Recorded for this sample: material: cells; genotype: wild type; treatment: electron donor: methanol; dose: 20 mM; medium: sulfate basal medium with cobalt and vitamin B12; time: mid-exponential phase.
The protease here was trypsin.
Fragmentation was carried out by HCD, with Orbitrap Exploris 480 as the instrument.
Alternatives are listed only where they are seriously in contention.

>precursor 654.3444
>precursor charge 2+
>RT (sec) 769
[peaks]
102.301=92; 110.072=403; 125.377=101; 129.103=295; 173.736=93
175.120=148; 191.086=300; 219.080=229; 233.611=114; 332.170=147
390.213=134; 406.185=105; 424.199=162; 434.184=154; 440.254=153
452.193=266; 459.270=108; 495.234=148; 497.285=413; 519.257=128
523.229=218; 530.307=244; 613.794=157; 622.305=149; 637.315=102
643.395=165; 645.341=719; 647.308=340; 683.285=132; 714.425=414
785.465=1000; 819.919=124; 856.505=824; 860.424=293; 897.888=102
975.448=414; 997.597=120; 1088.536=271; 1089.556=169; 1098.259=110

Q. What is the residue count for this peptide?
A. It has 13 residues.

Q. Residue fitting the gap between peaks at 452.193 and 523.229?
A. The gap equals 71.036 and corresponds to alanine (A), which has a residue mass of 71.037.

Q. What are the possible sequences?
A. EGQHAAAIAANVR (fairly high, 90%)

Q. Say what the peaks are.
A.
y1 175.120
y4 459.270
y5 530.307
y6 643.395
y7 714.425
y8 785.465
y9 856.505
y10²⁺ 497.285
b4 452.193
b5 523.229
b4-H2O 434.184
a4 424.199
a5 495.234
parent-H2O²⁺ 645.341
immonium H 110.072

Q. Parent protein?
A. DNA-directed RNA polymerase subunit beta (rpoB, A0A4P6HLU9, Solidesulfovibrio carbinolicus), residues 960 to 972.

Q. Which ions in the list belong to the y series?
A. y1, y4, y5, y6, y7, y8, y9 and y10.

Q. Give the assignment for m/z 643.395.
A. m/z 643.395 is identified as y6, representing the last 6 residues (IAANVR), charge 1+.